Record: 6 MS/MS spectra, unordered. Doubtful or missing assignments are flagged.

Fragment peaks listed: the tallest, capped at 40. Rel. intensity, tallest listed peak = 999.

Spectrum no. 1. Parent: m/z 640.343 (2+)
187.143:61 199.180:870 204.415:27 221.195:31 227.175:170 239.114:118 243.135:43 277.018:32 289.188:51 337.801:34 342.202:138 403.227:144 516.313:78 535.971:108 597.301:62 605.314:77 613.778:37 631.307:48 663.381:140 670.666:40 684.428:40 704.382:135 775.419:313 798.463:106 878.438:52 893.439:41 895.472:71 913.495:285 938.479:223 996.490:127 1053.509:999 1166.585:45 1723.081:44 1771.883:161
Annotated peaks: 1053.509 [y(9)], 199.180 [a(2)], 775.419 [y(7)], 938.479 [y(8)], 227.175 [b(2)], 342.202 [b(3)], 704.382 [y(6)], 605.314 [y(5)], 1166.585 [y(10)], 243.135 [internal EL]
First choice: LIDYAVDELTK
P(correct): 0.99
Could also be: none in contention
Molecular formula: C58H94N12O20; Share of listed intensity explained: 61%; Source protein: Large ribosomal subunit protein uL5 (rplE, A5FMY8)

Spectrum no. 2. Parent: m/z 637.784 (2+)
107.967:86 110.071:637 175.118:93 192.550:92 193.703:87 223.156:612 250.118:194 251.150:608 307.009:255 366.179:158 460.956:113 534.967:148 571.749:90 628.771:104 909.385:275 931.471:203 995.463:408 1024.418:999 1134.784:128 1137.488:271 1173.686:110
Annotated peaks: 1024.418 [y(9)], 110.071 [imm H], 223.156 [a(2)], 251.150 [b(2)], 909.385 [y(8)], 1137.488 [y(10)], 366.179 [b(3)], 628.771 [prec-H2O++], 175.118 [y(1)]
First choice: HLDNTSSSEER
P(correct): 0.90
Could also be: none in contention
Molecular formula: C49H79N17O23; Share of listed intensity explained: 66%

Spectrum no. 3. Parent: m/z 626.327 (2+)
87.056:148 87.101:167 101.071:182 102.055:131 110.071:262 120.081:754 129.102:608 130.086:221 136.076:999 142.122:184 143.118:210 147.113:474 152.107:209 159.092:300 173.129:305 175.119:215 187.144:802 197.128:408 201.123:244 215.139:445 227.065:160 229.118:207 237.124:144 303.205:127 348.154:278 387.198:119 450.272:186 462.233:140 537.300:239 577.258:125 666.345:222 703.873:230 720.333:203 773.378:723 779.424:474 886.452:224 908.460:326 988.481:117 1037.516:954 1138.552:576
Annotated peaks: 1037.516 [y(9)], 187.144 [a(2)], 120.081 [imm F], 129.102 [y(1)-H2O], 1138.552 [y(10)], 147.113 [y(1)], 779.424 [y(7)], 215.139 [b(2)], 197.128 [b(2)-H2O], 908.460 [y(8)], 537.300 [y(5)], 666.345 [y(6)], 130.086 [y(1)-NH3], 450.272 [y(4)], 102.055 [imm E], 303.205 [y(3)], 988.481 [b(9)-H2O]
First choice: LTEELESFGVK
P(correct): 0.99
Could also be: none in contention
Molecular formula: C56H90N12O20; Share of listed intensity explained: 54%; Source protein: Na+/H+-dicarboxylate symporter (SAMN05444388_10245, A0A1M5ID23)

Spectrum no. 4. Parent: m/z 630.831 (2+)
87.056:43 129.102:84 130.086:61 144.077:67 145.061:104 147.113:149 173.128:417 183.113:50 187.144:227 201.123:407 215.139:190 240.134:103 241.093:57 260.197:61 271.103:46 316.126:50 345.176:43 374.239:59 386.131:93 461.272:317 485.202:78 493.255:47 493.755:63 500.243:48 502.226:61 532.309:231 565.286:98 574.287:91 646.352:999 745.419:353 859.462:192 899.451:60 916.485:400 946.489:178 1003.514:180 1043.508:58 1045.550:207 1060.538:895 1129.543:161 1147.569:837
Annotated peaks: 646.352 [y(6)], 1060.538 [y(11)], 1147.569 [y(12)], 173.128 [a(2)], 201.123 [b(2)], 916.485 [y(9)], 745.419 [y(7)], 461.272 [y(4)], 532.309 [y(5)], 859.462 [y(8)], 1003.514 [y(10)], 147.113 [y(1)], 145.061 [internal SG], 240.134 [b(3)-H2O], 565.286 [y(12)-H2O++], 574.287 [y(12)++], 129.102 [y(1)-H2O], 130.086 [y(1)-NH3], 260.197 [y(2)], 899.451 [y(9)-NH3], 374.239 [y(3)], 1043.508 [y(11)-NH3], 316.126 [internal GSGN], 183.113 [b(2)-H2O], 493.255 [y(10)-H2O++], 345.176 [b(4)], 87.056 [imm N]
First choice: ISGSGNVNASNLK
P(correct): 0.99
Could also be: none in contention
Molecular formula: C51H89N17O20; Share of listed intensity explained: 81%; Source protein: Putative auto-transporter adhesin, head GIN domain (SAMN05444388_115106, A0A1M5V383)

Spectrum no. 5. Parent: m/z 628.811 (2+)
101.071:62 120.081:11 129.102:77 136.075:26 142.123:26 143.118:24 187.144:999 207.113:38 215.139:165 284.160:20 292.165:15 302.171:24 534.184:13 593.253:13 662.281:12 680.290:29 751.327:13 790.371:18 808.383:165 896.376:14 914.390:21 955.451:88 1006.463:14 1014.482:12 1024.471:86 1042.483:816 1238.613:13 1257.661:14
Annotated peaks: 808.383 [y(6)], 955.451 [y(7)], 129.102 [y(1)-H2O], 302.171 [b(3)], 284.160 [b(3)-H2O], 790.371 [y(6)-H2O], 120.081 [imm F]
First choice: TVTFNRC[+45.9877]EIK
P(correct): 0.60
Could also be: none in contention

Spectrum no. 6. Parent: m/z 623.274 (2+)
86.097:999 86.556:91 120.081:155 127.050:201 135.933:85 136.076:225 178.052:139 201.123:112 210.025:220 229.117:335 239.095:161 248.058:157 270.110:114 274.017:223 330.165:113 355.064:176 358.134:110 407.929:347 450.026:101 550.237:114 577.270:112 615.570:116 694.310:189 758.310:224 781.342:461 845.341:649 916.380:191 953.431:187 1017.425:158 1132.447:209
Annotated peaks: 86.097 [imm L/I], 845.341 [y(7)], 781.342 [y(7)-CH4SO], 229.117 [b(2)], 136.076 [imm Y], 758.310 [y(6)], 1132.447 [y(10)], 916.380 [y(8)], 694.310 [y(6)-CH4SO], 953.431 [y(9)-CH4SO], 1017.425 [y(9)], 330.165 [b(3)], 201.123 [a(2)]
First choice: IDTASGSYM[+15.9949]ER
P(correct): 0.95
Could also be: none in contention
Molecular formula: C50H80N14O21S; Share of listed intensity explained: 61%; Source protein: Elongation factor P (efp, A5FFT9)

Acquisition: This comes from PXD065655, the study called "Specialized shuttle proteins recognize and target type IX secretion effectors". The analysed material came from Flavobacterium johnsoniae. enzyme=trypsin. Data acquired on Q Exactive Plus. Where isotope peaks gave a fragment's charge, it was converted to its singly charged m/z.